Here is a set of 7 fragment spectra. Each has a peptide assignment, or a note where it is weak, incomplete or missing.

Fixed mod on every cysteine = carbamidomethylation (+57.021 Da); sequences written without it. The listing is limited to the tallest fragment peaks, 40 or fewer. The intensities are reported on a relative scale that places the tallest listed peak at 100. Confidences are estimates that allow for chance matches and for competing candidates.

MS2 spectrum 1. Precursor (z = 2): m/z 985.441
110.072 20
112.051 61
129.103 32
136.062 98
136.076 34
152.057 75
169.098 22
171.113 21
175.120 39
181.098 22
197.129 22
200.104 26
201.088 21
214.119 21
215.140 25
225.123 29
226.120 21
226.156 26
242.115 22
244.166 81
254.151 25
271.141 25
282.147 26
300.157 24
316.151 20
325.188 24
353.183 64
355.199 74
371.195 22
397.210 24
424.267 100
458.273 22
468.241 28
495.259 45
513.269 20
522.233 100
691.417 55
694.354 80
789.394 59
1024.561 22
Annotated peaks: none
Top hit: unassigned

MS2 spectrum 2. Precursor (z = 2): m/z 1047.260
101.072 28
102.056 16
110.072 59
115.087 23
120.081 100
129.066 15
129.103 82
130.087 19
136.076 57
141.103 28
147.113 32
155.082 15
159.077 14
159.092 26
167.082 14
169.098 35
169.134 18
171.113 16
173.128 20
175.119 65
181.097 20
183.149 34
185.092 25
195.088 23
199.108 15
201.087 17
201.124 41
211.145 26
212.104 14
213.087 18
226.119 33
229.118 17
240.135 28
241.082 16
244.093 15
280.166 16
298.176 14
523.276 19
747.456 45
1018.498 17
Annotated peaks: none
Top hit: unassigned

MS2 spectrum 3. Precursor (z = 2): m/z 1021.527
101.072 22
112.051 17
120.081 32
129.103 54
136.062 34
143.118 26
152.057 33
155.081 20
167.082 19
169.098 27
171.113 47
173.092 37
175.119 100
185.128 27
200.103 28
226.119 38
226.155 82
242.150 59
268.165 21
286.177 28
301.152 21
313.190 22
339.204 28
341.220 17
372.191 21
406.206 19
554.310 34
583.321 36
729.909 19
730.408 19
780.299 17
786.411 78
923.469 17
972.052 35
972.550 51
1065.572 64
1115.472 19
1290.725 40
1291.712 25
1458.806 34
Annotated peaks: none
Top hit: no peptide assigned

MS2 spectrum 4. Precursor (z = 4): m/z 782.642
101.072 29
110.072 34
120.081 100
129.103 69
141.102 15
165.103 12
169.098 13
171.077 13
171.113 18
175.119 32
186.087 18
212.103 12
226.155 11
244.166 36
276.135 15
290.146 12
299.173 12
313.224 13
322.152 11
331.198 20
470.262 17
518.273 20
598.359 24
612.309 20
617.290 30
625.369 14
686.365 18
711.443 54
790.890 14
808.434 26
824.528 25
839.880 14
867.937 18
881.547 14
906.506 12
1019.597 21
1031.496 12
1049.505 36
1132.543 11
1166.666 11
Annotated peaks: F immonium = 120.08 | y9 = 1049.51 | H immonium = 110.07 | y1 = 175.12 | y5 = 617.29 | Q immonium = 101.07 | b10 = 1019.60 | y16-H3PO4²⁺ = 867.94 | b6 = 625.37 | b3 = 313.22 | b9 = 906.51 | y9-H2O = 1031.50 | y2 = 290.15 | y10-H2O = 1132.54 | b11 = 1166.67
Top hit: KLAPNTPPSLFQPAPS[Phospho]HITPPHTPTEDR selected as M+1
How sure: 0.90
Formula: C137H213N38O44P
Intensity explained: 43%

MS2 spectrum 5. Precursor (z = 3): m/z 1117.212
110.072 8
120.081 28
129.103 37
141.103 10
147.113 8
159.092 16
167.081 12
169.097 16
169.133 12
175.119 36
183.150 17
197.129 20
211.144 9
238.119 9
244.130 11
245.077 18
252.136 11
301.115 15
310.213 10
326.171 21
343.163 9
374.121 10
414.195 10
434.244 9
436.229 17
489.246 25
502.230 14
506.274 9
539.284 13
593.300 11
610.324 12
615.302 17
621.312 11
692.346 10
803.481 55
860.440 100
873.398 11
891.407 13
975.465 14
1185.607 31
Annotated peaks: none
Top hit: unknown

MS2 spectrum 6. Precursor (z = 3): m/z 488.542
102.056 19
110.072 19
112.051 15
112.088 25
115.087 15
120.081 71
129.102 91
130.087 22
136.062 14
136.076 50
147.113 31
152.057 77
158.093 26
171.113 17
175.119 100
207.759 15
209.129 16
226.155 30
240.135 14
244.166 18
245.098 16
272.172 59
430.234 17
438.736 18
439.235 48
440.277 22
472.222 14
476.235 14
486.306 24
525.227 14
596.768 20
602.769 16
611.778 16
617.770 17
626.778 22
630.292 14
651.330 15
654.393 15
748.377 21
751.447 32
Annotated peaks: none
Top hit: not identified

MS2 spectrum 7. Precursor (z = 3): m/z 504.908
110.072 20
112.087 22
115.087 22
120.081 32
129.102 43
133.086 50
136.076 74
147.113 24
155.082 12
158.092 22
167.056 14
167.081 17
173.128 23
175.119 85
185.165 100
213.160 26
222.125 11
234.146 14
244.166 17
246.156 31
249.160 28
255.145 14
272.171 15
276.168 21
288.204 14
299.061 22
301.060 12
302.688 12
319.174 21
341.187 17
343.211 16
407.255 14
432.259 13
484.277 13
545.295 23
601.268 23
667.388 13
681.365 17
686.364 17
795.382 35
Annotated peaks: none
Top hit: unknown

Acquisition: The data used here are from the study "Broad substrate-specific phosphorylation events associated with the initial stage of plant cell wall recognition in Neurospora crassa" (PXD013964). Derived from Neurospora crassa. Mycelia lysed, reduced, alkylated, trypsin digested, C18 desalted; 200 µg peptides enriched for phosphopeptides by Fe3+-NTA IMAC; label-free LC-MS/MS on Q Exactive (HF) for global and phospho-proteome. Proteins were cut into peptides with trypsin.